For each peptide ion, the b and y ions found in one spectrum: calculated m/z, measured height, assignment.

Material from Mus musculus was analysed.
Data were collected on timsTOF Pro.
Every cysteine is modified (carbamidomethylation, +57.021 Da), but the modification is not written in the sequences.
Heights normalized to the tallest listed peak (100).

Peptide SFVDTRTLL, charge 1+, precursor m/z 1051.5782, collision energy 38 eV
m=334.176 i=18 [b3]
m=449.203 i=43 [b4]
m=502.335 i=28 [y4]
m=550.251 i=23 [b5]
m=603.382 i=100 [y5]
m=706.352 i=21 [b6]
m=718.409 i=19 [y6]
m=807.400 i=18 [b7]
m=920.484 i=19 [b8]
m=964.546 i=28 [y8]

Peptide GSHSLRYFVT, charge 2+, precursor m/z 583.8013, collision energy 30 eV
m=366.202 i=6 [y3]
m=369.152 i=23 [b4]
m=482.236 i=13 [b5]
m=529.266 i=12 [y4]
m=638.337 i=18 [b6]
m=685.367 i=36 [y5]
m=798.451 i=85 [y6]
m=801.400 i=42 [b7]
m=885.483 i=100 [y7]
m=948.469 i=56 [b8]
m=1022.542 i=21 [y8]
m=1047.537 i=27 [b9]

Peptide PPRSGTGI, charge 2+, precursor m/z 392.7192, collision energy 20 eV
m=351.214 i=16 [b3]
m=438.246 i=21 [b4]
m=495.267 i=11 [b5]
m=590.326 i=16 [y6]
m=596.315 i=23 [b6]
m=653.337 i=34 [b7]
m=687.378 i=100 [y7]

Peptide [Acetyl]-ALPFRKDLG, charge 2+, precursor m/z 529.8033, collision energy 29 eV
m=324.192 i=18 [b3]
m=432.245 i=15 [y4]
m=588.346 i=18 [y5]
m=735.415 i=24 [y6]
m=755.456 i=21 [b6]
m=832.468 i=100 [y7]
m=870.483 i=17 [b7]
m=945.552 i=15 [y8]

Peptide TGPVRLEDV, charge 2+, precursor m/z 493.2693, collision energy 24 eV
m=355.198 i=18 [b4]
m=362.156 i=27 [y3]
m=475.240 i=20 [y4]
m=511.299 i=36 [b5]
m=624.383 i=24 [b6]
m=631.341 i=52 [y5]
m=730.409 i=50 [y6]
m=753.425 i=86 [b7]
m=827.462 i=100 [y7]
m=868.452 i=54 [b8]
m=884.484 i=76 [y8]

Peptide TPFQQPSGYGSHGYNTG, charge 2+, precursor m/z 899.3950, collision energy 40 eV
m=346.176 i=45 [b3]
m=474.235 i=63 [b4]
m=602.293 i=100 [b5]
m=648.274 i=44 [y6]
m=786.378 i=44 [b7]
m=792.327 i=78 [y8]
m=843.400 i=29 [b8]
m=1006.463 i=21 [b9]
m=1063.484 i=56 [b10]
m=1099.444 i=48 [y11]

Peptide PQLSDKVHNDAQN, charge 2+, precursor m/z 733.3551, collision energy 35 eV
m=332.156 i=26 [y3]
m=339.203 i=64 [b3]
m=426.235 i=49 [b4]
m=447.183 i=50 [y4]
m=541.262 i=21 [b5]
m=561.226 i=22 [y5]
m=669.357 i=15 [b6]
m=698.285 i=72 [y6]
m=768.425 i=100 [b7]
m=797.354 i=16 [y7]
m=905.484 i=31 [b8]
m=925.449 i=39 [y8]
m=1019.527 i=24 [b9]
m=1040.476 i=24 [y9]

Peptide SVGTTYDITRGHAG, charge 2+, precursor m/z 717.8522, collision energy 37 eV
m=341.157 i=47 [y4]
m=345.177 i=28 [b4]
m=446.225 i=46 [b5]
m=497.258 i=43 [y5]
m=598.306 i=100 [y6]
m=609.288 i=46 [b6]
m=711.390 i=61 [y7]
m=724.315 i=49 [b7]
m=826.417 i=62 [y8]
m=989.480 i=88 [y9]
m=1090.528 i=55 [y10]

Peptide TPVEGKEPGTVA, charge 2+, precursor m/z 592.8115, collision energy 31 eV
m=298.176 i=95 [b3]
m=347.193 i=43 [y4]
m=427.219 i=73 [b4]
m=444.245 i=88 [y5]
m=484.240 i=58 [b5]
m=573.288 i=53 [y6]
m=612.335 i=34 [b6]
m=701.383 i=43 [y7]
m=741.378 i=32 [b7]
m=758.404 i=57 [y8]
m=887.447 i=100 [y9]
m=895.452 i=21 [b9]
m=986.515 i=33 [y10]
m=996.500 i=53 [b10]
m=1083.568 i=28 [y11]
m=1095.568 i=51 [b11]

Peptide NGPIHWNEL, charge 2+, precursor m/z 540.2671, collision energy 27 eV
m=382.208 i=24 [b4]
m=519.267 i=66 [b5]
m=698.326 i=46 [y5]
m=705.347 i=100 [b6]
m=819.390 i=57 [b7]
m=908.462 i=60 [y7]
m=948.432 i=18 [b8]
m=965.484 i=40 [y8]

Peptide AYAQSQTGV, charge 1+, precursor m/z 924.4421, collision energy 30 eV
m=306.145 i=57 [b3]
m=404.214 i=17 [y4]
m=491.246 i=60 [y5]
m=521.235 i=45 [b5]
m=619.305 i=66 [y6]
m=649.294 i=100 [b6]
m=690.342 i=36 [y7]
m=750.342 i=83 [b7]
m=807.363 i=37 [b8]

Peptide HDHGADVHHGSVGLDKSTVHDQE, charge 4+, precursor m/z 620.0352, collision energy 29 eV
m=472.228 i=75 [y8^2+]
m=518.211 i=58 [b5]
m=528.205 i=74 [y4]
m=529.741 i=64 [y9^2+]
m=614.794 i=57 [y11^2+]
m=625.276 i=50 [b12^2+]
m=627.273 i=9 [y5]
m=633.238 i=31 [b6]
m=653.787 i=86 [b13^2+]
m=707.844 i=36 [y13^2+]
m=710.329 i=63 [b14^2+]
m=728.321 i=43 [y6]
m=732.306 i=92 [b7]
m=736.355 i=82 [y14^2+]
m=804.884 i=100 [y15^2+]
m=815.353 i=47 [y7]
m=873.414 i=59 [y16^2+]
m=1044.491 i=39 [y20^2+]

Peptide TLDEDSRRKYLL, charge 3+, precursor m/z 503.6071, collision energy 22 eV
m=468.293 i=45 [y7^2+]
m=574.235 i=22 [b5]
m=590.328 i=38 [y9^2+]
m=647.841 i=100 [y10^2+]
m=689.360 i=34 [b11^2+]
m=704.383 i=42 [y11^2+]

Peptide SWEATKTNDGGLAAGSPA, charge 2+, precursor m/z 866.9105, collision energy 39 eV
m=402.198 i=88 [y5]
m=403.161 i=82 [b3]
m=473.235 i=68 [y6]
m=474.198 i=69 [b4]
m=575.246 i=72 [b5]
m=700.362 i=35 [y9]
m=703.341 i=50 [b6]
m=929.432 i=50 [y11]
m=1030.480 i=100 [y12]